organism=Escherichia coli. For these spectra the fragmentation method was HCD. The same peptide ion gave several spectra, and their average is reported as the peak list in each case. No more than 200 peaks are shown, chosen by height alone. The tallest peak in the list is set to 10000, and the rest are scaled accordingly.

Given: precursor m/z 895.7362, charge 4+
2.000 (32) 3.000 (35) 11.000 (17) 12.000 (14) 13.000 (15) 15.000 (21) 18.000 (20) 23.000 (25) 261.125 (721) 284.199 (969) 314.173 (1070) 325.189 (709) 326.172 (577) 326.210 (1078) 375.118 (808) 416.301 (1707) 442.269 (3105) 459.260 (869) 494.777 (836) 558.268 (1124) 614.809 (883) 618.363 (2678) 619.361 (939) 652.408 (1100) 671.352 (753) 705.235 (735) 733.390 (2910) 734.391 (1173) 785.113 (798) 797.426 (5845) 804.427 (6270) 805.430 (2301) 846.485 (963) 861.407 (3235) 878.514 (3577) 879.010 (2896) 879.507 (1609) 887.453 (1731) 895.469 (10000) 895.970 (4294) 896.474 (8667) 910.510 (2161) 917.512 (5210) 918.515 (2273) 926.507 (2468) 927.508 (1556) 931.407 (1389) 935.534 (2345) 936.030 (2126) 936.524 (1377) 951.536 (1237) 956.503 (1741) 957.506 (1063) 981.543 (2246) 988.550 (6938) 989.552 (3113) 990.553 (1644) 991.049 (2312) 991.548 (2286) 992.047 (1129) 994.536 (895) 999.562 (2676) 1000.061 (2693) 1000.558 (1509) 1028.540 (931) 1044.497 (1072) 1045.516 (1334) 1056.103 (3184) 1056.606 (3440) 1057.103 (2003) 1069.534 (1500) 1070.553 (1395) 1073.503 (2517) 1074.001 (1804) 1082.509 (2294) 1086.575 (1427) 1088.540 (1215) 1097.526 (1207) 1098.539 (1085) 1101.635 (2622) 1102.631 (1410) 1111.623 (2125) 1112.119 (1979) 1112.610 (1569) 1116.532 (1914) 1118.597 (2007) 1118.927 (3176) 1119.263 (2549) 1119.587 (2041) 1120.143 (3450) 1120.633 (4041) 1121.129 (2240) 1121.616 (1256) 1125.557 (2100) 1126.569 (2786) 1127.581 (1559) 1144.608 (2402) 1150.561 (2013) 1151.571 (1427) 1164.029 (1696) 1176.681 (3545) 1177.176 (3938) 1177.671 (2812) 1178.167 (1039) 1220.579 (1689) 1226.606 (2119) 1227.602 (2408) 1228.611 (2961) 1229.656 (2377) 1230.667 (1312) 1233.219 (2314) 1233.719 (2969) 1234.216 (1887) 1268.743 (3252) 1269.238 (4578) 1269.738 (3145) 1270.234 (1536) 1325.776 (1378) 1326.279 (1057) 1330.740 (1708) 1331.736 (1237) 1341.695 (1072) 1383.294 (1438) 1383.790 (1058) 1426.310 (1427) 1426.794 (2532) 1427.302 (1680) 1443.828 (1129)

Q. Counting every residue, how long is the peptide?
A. 33 amino acid residues.

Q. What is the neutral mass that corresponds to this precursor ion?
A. Mass (neutral) 3578.916 Da, computed as (m/z − 1.00728) × 4.

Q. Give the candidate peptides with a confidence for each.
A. LIGSDDQSDIALLQIQNPSKLTQIAIADSDKLR - almost certain

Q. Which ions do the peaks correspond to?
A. y3 at 416.301, y5 at 618.363, y6 at 733.390, y7 at 804.427, y8 at 917.512, y8++ at 459.260, y9 at 988.550, y9++ at 494.777, y10 at 1101.635, y12 at 1330.740, y13 at 1443.828, y16++ at 878.514, y17++ at 935.534, y18++ at 999.562, y19++ at 1056.103, y20++ at 1120.143, y21++ at 1176.681, y22++ at 1233.219, y23++ at 1268.743, y26++ at 1426.310, y31+++ at 1118.597, b3 at 284.199, b9 at 931.407, b10 at 1044.497, b12 at 1228.611, b13 at 1341.695, y13-NH3 at 1426.794, y18-NH3++ at 991.049, y20-NH3++ at 1111.623, b11-H2O at 1097.526, internal GSDD at 375.118, y5 isotope at 619.361, y6 isotope at 734.391, y7 isotope at 805.430, y16++ isotope at 879.010, y16++ 2nd isotope at 879.507, y8 isotope at 918.515, y17++ isotope at 936.030, y17++ 2nd isotope at 936.524, y9 isotope at 989.552, y9 2nd isotope at 990.553, y18-NH3++ isotope at 991.548, y18-NH3++ 2nd isotope at 992.047, y18++ isotope at 1000.061, y18++ 2nd isotope at 1000.558, b10 isotope at 1045.516, y19++ isotope at 1056.606, y19++ 2nd isotope at 1057.103, b11-H2O isotope at 1098.539, y10 isotope at 1102.631, y20-NH3++ isotope at 1112.119, y20-NH3++ 2nd isotope at 1112.610, y31+++ isotope at 1118.927, y31+++ 2nd isotope at 1119.263, y31+++ 3rd isotope at 1119.587, y20++ isotope at 1120.633, y20++ 2nd isotope at 1121.129, y20++ 3rd isotope at 1121.616, y21++ isotope at 1177.176, y21++ 2nd isotope at 1177.671, y21++ 3rd isotope at 1178.167, y22++ isotope at 1233.719, y22++ 2nd isotope at 1234.216, y23++ isotope at 1269.238, y23++ 2nd isotope at 1269.738, y23++ 3rd isotope at 1270.234, y12 isotope at 1331.736

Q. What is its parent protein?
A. Periplasmic pH-dependent serine endoprotease DegQ (degQ, P39099), residues 131 to 163.

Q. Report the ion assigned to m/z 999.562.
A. What appears at m/z 999.562 is y18++, namely the last 18 residues (QNPSKLTQIAIADSDKLR), charge 2+.

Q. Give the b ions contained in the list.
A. b3, b9, b10, b12 and b13.